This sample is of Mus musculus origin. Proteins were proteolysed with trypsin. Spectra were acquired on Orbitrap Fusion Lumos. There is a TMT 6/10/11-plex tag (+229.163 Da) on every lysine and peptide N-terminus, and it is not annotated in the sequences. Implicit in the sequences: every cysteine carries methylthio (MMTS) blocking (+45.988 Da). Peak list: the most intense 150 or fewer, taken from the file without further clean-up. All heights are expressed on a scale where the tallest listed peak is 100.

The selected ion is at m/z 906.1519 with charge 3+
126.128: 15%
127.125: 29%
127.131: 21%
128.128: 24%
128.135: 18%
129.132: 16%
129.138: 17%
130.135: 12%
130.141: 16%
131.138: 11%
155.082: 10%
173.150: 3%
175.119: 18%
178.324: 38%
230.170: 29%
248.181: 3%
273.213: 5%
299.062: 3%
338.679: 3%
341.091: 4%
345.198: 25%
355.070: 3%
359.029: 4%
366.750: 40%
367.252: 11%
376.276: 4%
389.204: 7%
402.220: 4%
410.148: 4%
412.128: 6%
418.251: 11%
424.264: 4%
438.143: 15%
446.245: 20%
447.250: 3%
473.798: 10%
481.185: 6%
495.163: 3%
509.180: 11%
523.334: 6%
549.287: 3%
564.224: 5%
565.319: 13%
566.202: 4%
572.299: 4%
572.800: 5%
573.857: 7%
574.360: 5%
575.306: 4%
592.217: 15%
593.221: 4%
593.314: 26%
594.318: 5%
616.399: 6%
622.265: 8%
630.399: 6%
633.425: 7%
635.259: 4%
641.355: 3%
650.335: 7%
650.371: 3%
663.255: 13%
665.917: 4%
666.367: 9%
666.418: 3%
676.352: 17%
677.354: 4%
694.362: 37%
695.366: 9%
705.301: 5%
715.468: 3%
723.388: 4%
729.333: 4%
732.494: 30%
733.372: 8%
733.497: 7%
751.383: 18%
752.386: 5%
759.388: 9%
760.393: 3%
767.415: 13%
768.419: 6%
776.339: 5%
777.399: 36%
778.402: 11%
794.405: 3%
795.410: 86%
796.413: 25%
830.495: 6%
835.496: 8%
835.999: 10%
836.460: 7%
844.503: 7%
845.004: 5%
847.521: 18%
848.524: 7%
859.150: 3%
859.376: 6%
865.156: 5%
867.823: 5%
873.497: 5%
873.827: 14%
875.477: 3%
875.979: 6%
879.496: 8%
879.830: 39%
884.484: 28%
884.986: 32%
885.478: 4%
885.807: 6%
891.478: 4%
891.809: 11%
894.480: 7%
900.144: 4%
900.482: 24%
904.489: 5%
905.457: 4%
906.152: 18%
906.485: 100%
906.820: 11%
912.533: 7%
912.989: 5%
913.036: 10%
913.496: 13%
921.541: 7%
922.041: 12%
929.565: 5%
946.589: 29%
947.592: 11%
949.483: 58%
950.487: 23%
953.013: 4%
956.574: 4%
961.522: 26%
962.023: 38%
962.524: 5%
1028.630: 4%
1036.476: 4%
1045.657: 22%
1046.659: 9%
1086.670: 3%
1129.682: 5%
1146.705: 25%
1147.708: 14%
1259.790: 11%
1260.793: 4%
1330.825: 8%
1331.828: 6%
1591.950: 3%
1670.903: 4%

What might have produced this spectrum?
DTFTTPGPPY(ph)ALTVVDVTKR, high, 99%

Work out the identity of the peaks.
ion	m/z
y1	175.119
y3	633.425
y4	732.494
y4^2	366.750
y5	847.521
y5^2	424.264
y6	946.589
y6^2	473.798
y7	1045.657
y7^2	523.334
y8	1146.705
y8^2	573.857
y9	1259.790
y9^2	630.399
y10	1330.825
y10^2	665.917
y12	1670.903
y13^2	884.484
y14^2	912.989
y15^2	961.522
b1	345.198
b2	446.245
b3	593.314
b4	694.362
b5	795.410
b7	949.483
y3-NH3	616.399
y4-NH3	715.468
y5-NH3	830.495
y6-NH3	929.565
y7-NH3	1028.630
y8-NH3	1129.682
y13-H2O^2	875.477
y13-NH3^2	875.979
y14-NH3^2	904.489
y15-NH3^2	953.013
b3-H2O	575.306
b4-H2O	676.352
b5-H2O	777.399
a2	418.251
a3	565.319
a4	666.367
a5	767.415
precursor-H3PO4^3	873.497
precursor-H2O^3	900.144
precursor-NH3^3	900.482
precursor^3	906.152
internal PG	155.082
internal PY(ph)	341.091
internal PY(ph)A	412.128
internal PPY(ph)	438.143
internal GPPY(ph)	495.163
internal PPY(ph)A	509.180
internal PGPPY(ph)	592.217
internal PPY(ph)AL	622.265
internal PGPPY(ph)A	663.255
intact tag	230.170
reporter ion	126.128
reporter ion	127.125
reporter ion	127.131
reporter ion	128.128
reporter ion	128.135
reporter ion	129.132
reporter ion	129.138
reporter ion	130.135
reporter ion	130.141
reporter ion	131.138
y4^2+i	367.252
b2+i	447.250
y8^2+i	574.360
internal PGPPY(ph)+i	593.221
b3+i	594.318
y10^2+i	666.418
b4-H2O+i	677.354
b4+i	695.366
y4+i	733.497
a5+i	768.419
b5-H2O+i	778.402
b5+i	796.413
y5+i	848.524
precursor-H3PO4^3+i	873.827
y13^2+i	884.986
y6+i	947.592
b7+i	950.487
y15^2+i	962.023
y15^2+2i	962.524
y7+i	1046.659
y8+i	1147.708
y9+i	1260.793
y10+i	1331.828